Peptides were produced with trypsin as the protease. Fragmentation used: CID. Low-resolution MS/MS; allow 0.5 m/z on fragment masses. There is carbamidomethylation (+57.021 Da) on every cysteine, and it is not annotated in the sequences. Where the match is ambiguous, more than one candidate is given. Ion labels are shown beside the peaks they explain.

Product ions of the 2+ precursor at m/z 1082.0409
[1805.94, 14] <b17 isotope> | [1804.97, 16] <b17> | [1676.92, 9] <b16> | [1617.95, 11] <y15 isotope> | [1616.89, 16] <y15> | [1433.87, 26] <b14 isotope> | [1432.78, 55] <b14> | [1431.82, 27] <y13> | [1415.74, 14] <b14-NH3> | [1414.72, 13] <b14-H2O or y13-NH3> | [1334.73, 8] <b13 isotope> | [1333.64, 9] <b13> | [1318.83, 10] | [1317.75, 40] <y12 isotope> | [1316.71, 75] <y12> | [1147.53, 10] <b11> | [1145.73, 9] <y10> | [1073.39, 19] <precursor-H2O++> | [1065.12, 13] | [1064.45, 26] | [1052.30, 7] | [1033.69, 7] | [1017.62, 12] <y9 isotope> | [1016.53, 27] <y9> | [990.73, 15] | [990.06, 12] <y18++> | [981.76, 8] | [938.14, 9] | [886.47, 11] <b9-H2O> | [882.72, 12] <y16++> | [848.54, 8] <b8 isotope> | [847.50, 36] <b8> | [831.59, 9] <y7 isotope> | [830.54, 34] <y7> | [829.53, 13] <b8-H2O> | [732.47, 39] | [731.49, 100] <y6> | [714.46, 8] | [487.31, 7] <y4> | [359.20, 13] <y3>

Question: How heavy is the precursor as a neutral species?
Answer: It is 2162.067 Da, since (m/z − 1.00728) × 2 gives that value.

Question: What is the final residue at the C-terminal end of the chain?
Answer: Arginine [R].

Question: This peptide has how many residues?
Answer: 20 residues in total.

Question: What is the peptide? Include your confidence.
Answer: {"ALSQFGKDGNEGEVPFKPSR": 0.99}

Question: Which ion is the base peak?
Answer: The peak at m/z 731.49 is assigned to y6, which represents the last 6 residues (PFKPSR), charge 1+.

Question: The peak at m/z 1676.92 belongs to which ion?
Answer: Identity of m/z 1676.92: b16 - the first 16 residues (ALSQFGKDGNEGEVPF), charge 1+.